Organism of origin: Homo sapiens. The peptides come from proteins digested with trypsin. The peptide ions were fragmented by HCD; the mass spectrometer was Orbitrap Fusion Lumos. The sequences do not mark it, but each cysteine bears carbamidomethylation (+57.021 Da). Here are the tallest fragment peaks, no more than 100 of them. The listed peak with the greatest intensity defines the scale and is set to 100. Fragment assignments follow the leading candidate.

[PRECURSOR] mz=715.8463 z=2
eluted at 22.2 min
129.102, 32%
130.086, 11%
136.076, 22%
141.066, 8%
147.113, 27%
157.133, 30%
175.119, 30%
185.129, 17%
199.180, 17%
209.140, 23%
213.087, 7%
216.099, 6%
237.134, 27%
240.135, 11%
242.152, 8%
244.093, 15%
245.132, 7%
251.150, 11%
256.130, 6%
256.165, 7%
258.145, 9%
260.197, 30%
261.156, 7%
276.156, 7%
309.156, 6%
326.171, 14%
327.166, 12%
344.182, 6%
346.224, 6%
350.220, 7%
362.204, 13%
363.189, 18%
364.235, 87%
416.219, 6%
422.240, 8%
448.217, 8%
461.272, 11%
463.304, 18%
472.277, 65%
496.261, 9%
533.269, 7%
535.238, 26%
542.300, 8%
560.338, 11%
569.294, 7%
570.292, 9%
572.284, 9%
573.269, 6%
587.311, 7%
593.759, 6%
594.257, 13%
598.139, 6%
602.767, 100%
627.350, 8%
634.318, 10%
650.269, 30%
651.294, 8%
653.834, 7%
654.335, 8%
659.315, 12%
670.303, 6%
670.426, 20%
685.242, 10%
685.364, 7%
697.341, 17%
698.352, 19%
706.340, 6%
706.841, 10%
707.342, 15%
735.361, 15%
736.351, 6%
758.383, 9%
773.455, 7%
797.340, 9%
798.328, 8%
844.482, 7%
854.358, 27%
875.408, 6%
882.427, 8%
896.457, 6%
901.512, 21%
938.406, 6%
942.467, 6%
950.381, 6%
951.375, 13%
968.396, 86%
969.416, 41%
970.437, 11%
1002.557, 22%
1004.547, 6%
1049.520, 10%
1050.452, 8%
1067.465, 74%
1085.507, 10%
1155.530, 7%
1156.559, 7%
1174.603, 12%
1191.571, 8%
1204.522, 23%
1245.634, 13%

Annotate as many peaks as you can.
147.11 -> y_1 | 276.16 -> y_2 | 363.19 -> y_3 | 535.24 -> y_5 | 650.27 -> y_6 | 797.34 -> y_7 | 854.36 -> y_8 | 968.40 -> y_9 | 1067.47 -> y_10 | 1204.52 -> y_11 | 602.77 -> y_11^2+ | 659.32 -> y_12^2+ | 364.24 -> b_3 | 463.30 -> b_4 | 896.46 -> b_8 | 1155.53 -> b_11 | 129.10 -> y_1-18 | 130.09 -> y_1-17 | 258.15 -> y_2-18 | 950.38 -> y_9-18 | 951.38 -> y_9-17 | 1050.45 -> y_10-17 | 593.76 -> y_11-18^2+ | 594.26 -> y_11-17^2+ | 346.22 -> b_3-18 | 199.18 -> a_2 | 706.84 -> parent-18^2+ | 707.34 -> parent-17^2+ | 209.14 -> int(HV-28) | 237.13 -> int(HV) | 251.15 -> int(LH) | 350.22 -> int(LHV)

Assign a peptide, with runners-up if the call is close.
ILHVNGFN(deam)GDSEK 0.99